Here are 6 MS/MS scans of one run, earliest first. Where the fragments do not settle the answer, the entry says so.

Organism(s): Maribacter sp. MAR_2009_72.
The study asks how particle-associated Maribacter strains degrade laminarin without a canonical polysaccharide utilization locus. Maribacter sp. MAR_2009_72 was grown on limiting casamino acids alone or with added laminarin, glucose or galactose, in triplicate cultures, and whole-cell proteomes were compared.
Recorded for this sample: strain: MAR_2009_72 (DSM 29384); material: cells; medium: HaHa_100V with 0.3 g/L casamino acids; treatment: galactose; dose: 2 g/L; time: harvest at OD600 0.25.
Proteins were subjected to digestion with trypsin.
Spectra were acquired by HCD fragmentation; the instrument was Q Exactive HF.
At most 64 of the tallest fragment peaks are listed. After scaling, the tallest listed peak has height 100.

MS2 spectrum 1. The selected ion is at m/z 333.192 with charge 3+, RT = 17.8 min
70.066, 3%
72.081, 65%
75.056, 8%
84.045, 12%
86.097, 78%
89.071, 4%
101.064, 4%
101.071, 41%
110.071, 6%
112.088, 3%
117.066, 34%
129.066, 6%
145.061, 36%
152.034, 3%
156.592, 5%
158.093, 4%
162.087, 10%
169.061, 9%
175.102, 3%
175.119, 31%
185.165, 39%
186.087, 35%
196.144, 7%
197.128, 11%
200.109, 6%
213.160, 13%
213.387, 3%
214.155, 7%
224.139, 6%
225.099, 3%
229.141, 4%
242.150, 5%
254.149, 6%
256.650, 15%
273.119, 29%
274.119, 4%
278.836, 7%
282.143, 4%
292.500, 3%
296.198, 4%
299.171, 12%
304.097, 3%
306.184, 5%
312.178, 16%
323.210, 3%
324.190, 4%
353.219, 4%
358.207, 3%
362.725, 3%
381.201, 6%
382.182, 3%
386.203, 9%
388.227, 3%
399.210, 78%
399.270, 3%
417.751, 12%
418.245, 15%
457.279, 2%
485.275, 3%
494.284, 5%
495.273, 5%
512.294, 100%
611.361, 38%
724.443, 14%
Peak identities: 175.12 y1 +R, 312.18 y2 +H, 156.59 y2++, 399.21 y3 +S, 200.11 y3++, 512.29 y4 +L, 256.65 y4++, 611.36 y5 +V, 306.18 y5++, 724.44 y6 +L, 362.73 y6++, 145.06 b2 +SG, 273.12 b3 +Q, 386.20 b4 +L, 485.28 b5 +V, 158.09 y1-NH3, 381.20 y3-H2O, 382.18 y3-NH3, 494.28 y4-H2O, 417.75 y7-H2O++, 418.25 y7-NH3++, 117.07 a2, 358.21 a4, 457.28 a5, 185.17 int. LV-CO, 186.09 int. GQ, 213.16 int. LV, 214.16 int. QL-CO, 225.10 int. SH, 242.15 int. QL, 299.17 int. GQL, 72.08 V immonium, 84.05 Q-NH3 immonium, 86.10 L/I immonium, 101.07 Q immonium, 110.07 H immonium, 112.09 R-NH3 immonium
Best candidate: SGQLVLSHR via the M+1 peak
Certainty: near certain
Next best: nothing close

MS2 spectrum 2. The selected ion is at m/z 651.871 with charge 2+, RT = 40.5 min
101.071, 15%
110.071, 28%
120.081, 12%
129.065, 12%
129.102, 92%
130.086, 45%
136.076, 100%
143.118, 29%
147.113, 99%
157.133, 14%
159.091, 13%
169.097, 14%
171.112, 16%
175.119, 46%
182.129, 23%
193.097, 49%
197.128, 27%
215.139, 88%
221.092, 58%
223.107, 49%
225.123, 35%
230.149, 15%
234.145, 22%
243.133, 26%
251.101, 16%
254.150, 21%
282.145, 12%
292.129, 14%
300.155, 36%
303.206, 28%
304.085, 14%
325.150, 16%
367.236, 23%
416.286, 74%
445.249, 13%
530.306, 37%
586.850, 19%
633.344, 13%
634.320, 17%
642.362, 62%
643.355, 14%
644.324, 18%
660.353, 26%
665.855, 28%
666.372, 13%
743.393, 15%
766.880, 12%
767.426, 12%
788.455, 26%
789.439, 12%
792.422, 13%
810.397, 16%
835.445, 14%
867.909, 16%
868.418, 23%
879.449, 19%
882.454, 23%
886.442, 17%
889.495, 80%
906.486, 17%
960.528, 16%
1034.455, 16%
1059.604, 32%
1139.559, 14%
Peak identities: 147.11 y1 +K, 303.21 y3 +GV, 416.29 y4 +I, 660.35 y6 +ED, 788.46 y7 +K, 889.50 y8 +T, 445.25 y8++, 1059.60 y10 +GI, 530.31 y10++, 586.85 y11++ +L, 243.13 b2 +EL, 300.16 b3 +G, 886.44 b8, 129.10 y1-H2O, 130.09 y1-NH3, 225.12 b2-H2O, 282.15 b3-H2O, 215.14 a2, 642.36 p-H2O++, 143.12 int. LG-CO, 171.11 int. LG, 230.15 int. TK
Best candidate: ELGITKEDIGVK via the M+1 peak
Certainty: near certain
Next best: nothing close

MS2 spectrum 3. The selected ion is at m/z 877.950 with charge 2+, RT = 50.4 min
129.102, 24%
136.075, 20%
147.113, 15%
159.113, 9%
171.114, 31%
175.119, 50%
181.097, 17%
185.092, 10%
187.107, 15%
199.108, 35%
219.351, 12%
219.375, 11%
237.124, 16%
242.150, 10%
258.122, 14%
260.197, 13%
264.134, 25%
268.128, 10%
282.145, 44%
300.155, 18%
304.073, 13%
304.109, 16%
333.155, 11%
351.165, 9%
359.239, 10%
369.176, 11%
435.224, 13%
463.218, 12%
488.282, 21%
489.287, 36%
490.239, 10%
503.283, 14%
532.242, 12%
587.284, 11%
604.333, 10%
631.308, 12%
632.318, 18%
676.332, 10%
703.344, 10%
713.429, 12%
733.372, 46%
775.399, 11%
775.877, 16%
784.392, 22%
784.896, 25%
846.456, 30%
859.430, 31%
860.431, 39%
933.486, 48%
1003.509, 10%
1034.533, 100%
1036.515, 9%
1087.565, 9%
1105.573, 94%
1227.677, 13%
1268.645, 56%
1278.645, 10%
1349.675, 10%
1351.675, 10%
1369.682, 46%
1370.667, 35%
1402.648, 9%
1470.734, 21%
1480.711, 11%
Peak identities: 147.11 y1 +K, 260.20 y2 +L, 503.28 y4 +NE, 632.32 y5 +E, 733.37 y6 +T, 846.46 y7 +I, 933.49 y8 +S, 1034.53 y9 +T, 1105.57 y10 +A, 1268.65 y11 +Y, 1369.68 y12 +T, 1470.73 y13 +T, 784.39 y14++ +P, 187.11 b2 +VS, 129.10 y1-H2O, 1087.57 y10-H2O, 1351.68 y12-H2O, 676.33 y12-H2O++, 775.40 y14-H2O++, 775.88 y14-NH3++, 631.31 b6-H2O, 1003.51 b10-H2O, 159.11 a2, 171.11 int. PT-CO, 181.10 int. PT-H2O, 185.09 int. SP, 199.11 int. PT, 282.15 int. PTT-H2O, 300.16 int. PTT, 463.22 int. PTTY, 136.08 Y immonium, 784.90 y14++ 13C
Best candidate: VSPTTYATSITENELK via the M+1 peak
Certainty: near certain
Next best: nothing close

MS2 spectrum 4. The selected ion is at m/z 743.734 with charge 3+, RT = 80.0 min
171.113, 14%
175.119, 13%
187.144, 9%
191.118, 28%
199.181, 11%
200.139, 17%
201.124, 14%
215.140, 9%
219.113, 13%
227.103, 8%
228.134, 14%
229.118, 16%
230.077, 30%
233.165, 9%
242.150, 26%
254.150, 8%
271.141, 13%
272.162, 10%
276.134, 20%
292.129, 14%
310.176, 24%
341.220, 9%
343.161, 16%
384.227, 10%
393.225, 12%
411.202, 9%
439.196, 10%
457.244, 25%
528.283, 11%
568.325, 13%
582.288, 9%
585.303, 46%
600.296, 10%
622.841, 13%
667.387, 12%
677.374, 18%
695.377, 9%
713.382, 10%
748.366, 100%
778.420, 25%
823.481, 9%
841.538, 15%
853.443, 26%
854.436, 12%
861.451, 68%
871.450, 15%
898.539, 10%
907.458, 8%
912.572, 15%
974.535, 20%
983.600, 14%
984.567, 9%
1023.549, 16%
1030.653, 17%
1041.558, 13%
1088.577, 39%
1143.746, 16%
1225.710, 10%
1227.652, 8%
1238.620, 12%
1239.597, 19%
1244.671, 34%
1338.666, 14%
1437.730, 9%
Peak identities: 310.18 y2 +YK, 457.24 y3 +F, 528.28 y4 +A, 585.30 y5 +G, 748.37 y6 +Y, 861.45 y7 +I, 974.54 y8 +L, 1088.58 y9 +N, 1244.67 y11 +GV, 622.84 y11++, 242.15 b2 +LQ, 600.30 b5 +QET, 713.38 b6 +L, 871.45 b8 +GT, 1041.56 b10 +LG, 582.29 b5-H2O, 695.38 b6-H2O, 853.44 b8-H2O, 1023.55 b10-H2O, 171.11 int. LG, 187.14 int. TL-CO, 191.12 int. AF-CO, 200.14 int. NL-CO, 215.14 int. TL, 219.11 int. AF, 228.13 int. NL, 254.15 int. TLG-H2O, 271.14 int. GVN, 272.16 int. TLG, 276.13 int. GAF, 292.13 int. YGA, 341.22 int. NLI, 384.23 int. LGVN, 439.20 int. YGAF
Best candidate: LQQETLGTLGVNLIYGAFYK via the M+1 peak
Certainty: near certain
Next best: nothing close

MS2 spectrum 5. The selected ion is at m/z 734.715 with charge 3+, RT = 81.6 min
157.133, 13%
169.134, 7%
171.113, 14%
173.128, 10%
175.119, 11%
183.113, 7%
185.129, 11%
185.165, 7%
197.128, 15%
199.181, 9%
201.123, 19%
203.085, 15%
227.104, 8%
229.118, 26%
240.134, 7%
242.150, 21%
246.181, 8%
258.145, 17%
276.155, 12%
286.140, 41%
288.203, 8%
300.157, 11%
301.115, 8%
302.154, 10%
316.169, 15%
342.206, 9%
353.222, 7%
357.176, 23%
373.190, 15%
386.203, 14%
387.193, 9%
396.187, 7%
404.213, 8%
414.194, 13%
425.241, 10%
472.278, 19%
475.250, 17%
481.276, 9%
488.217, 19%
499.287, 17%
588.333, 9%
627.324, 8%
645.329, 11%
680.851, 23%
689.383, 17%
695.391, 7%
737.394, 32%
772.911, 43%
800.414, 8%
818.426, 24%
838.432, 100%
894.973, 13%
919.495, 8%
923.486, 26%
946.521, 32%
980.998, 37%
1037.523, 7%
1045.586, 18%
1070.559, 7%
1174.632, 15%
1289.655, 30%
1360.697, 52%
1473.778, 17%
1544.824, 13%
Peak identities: none
Best candidate: no reliable match

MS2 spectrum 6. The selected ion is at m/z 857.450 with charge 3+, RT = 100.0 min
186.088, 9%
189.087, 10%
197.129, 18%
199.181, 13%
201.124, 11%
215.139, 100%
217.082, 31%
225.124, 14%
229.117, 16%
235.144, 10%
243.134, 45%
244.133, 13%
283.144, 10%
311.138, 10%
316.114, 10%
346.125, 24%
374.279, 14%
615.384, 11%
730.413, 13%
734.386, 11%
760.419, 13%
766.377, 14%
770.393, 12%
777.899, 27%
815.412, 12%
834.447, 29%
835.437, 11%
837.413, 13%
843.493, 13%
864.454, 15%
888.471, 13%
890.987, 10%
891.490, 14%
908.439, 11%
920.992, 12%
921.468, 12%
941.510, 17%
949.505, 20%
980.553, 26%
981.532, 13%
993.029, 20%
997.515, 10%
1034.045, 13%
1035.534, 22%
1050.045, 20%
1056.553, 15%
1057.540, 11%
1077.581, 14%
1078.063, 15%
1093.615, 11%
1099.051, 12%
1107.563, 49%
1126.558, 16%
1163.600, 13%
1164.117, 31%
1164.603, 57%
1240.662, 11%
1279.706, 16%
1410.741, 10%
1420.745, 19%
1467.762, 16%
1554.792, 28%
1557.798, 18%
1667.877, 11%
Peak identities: 374.28 y3 +KVK, 760.42 y7, 888.47 y8 +Q, 1035.53 y9 +F, 1163.60 y10 +Q, 1420.75 y13 +SAV, 1557.80 y14 +H, 864.45 y16++ +AV, 920.99 y17++ +L, 949.51 y18++ +G, 993.03 y19++ +S, 1050.05 y20++ +N, 1107.56 y21++ +D, 1164.12 y22++ +I, 243.13 b2 +EI, 770.39 y14-H2O++, 1099.05 y21-NH3++, 225.12 b2-H2O, 215.14 a2, 1164.60 y10 13C
Best candidate: EIIDNSGLAVHSAVQFQEAADKVK via the M+1 peak
Certainty: near certain
Next best: nothing close